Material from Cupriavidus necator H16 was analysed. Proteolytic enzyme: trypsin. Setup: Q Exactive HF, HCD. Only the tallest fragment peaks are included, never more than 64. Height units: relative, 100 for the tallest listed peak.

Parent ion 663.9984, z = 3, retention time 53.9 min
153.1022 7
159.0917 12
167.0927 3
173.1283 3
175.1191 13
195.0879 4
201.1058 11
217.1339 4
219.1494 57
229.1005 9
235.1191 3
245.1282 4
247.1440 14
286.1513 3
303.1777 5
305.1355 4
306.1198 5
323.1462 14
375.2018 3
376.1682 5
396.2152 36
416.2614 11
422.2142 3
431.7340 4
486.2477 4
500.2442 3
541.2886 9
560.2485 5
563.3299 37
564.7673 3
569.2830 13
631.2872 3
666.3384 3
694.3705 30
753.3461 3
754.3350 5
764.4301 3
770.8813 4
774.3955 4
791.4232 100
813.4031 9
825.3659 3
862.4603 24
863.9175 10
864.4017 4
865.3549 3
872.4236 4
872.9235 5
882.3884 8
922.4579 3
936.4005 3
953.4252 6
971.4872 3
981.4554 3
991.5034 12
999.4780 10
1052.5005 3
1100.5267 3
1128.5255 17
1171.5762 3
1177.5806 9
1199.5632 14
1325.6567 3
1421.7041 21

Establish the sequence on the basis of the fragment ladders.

The neutral mass calculated from the precursor m/z 663.9984 and charge 3+ is 1988.973 Da.

Beginning at water plus a proton (19.018), read the y ions from the C-terminus:
y1 175.1191: +156.1013 = R
y2 303.1777: +128.0586 = Q
y3 416.2614: +113.0837 = L/I
y4 563.3299: +147.0685 = F
y5 694.3705: +131.0406 = M
y6 791.4232: +97.0527 = P
y7 862.4603: +71.0371 = A
y8 991.5034: +129.0431 = E
y9 1177.5806: +186.0772 = W
y11 1421.7041: +244.1235 = a gap, perhaps F + P, or L/I + M
Going from the last y ion to the whole peptide (MH+): 568.28 = an open gap

We read the b series from the N-terminus, starting from a proton (1.007):
b2 247.1440: +246.1367 = a gap, perhaps F + V
b3 375.2018: +128.0578 = Q
b5 569.2830: +194.0812 = a gap, perhaps G + H
b6 666.3384: +97.0554 = P
b7 813.4031: +147.0647 = F
b8 999.4780: +186.0749 = W
b9 1128.5255: +129.0475 = E
b10 1199.5632: +71.0377 = A

Combined: [gap 246.1367]Q[gap 194.0812]PFWEAPMFLQR. These steps give only the mass of each gap. L is written for L/I.

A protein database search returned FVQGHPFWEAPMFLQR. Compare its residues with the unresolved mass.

- FV: calculated 246.137, observed 246.1367
- GH: calculated 194.080, observed 194.0812
Peptide mass: 1988.972 Da (calculated).

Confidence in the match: secure
Fragment matches: 175.1191 (y1), 303.1777 (y2), 416.2614 (y3), 563.3299 (y4), 694.3705 (y5), 791.4232 (y6), 396.2152 (y6²⁺), 862.4603 (y7), 431.7340 (y7²⁺), 991.5034 (y8), 1177.5806 (y9), 1421.7041 (y11), 872.4236 (y14²⁺), 247.1440 (b2), 375.2018 (b3), 569.2830 (b5), 666.3384 (b6), 813.4031 (b7), 999.4780 (b8), 500.2442 (b8²⁺), 1128.5255 (b9), 564.7673 (b9²⁺), 1199.5632 (b10), 286.1513 (y2-NH3), 774.3955 (y6-NH3), 770.8813 (y12-H2O²⁺), 863.9175 (y14-NH3²⁺), 219.1494 (a2), 541.2886 (a5), 971.4872 (a8), 1100.5267 (a9), 1171.5762 (a10), 167.0927 (int(GH-CO)), 195.0879 (int(GH)), 201.1058 (int(PM-CO)), 217.1339 (int(PF-CO)), 229.1005 (int(PM)), 235.1191 (int(HP)), 245.1282 (int(PF)), 323.1462 (int(QGH)), 376.1682 (int(PMF)), 422.2142 (int(VQGH)), 560.2485 (int(PFWE)), 631.2872 (int(PFWEA)), 159.0917 (immonium W), 872.9235 (y14²⁺ M+1)